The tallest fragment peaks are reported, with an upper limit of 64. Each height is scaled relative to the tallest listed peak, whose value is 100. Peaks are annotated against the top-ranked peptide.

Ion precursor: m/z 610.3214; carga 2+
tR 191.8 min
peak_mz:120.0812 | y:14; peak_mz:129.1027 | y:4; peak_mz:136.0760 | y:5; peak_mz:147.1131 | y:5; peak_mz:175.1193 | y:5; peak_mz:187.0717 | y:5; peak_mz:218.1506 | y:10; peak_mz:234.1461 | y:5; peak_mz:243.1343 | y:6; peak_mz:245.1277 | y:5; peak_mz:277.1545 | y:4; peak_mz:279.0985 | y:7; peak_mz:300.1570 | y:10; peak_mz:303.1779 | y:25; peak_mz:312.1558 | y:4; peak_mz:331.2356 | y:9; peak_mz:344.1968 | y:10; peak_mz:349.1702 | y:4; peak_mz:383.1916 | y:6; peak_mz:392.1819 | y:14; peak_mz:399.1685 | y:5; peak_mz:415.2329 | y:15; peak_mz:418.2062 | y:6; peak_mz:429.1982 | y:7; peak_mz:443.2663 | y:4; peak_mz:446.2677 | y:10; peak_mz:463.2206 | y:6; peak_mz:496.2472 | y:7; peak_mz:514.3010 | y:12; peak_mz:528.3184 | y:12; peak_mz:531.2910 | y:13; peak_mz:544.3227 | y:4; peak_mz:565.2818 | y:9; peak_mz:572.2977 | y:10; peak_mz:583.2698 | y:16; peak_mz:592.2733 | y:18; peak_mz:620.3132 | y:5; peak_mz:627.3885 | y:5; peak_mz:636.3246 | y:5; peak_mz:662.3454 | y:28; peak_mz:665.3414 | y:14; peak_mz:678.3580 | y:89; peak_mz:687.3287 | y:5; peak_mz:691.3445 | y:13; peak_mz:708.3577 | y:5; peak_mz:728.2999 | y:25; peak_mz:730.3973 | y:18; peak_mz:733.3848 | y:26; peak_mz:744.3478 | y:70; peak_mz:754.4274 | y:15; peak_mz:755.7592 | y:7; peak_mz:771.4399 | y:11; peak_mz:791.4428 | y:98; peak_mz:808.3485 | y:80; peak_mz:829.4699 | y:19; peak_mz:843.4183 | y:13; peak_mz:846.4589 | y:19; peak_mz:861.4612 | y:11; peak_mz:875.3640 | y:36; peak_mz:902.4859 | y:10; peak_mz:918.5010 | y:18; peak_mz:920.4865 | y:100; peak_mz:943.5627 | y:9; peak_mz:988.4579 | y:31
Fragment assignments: 120.0812 [imm. F] | 175.1193 [y1] | 187.0717 [b2] | 300.1570 [b3] | 303.1779 [y2] | 418.2062 [y3] | 429.1982 [b4] | 531.2910 [y4] | 678.3580 [y5] | 791.4428 [y6] | 920.4865 [y7]
Peptide call: DALEIFLDQR - very high, 99%
Formula: C54H86N14O18; Theoretical neutral mass: 1218.6245 Da; Mass error: +3.1 ppm; Cleavages seen: 8 of 9; Precursor neutral mass: 1218.628 Da
Probable co-eluting peptide: VPFVAISGFVGDNM[Oxidation]VEK, 3+, precursor 608.98. Ions: 147.1131 [y1] | 344.1968 [b3] | 443.2663 [b4] | 514.3010 [b5] | 627.3885 [b6] | 771.4399 [b8] | 808.3485 [y7]

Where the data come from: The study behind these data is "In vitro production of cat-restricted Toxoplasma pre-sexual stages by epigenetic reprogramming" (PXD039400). Species in the dataset: Homo sapiens and Toxoplasma gondii RH. Experimental condition: strain: RH AP2XII-1 mAID / AP2XI-2 mAID; material: infected human foreskin fibroblast cells; genotype: AP2XII-1 and AP2XI-2 conditional double knockdown (auxin-inducible degron); treatment: indole-3-acetic acid (AP2 depletion); time: 48 h; medium: DMEM with 10% fetal bovine serum. The peptides result from digestion with trypsin. Instrument = Q Exactive HF.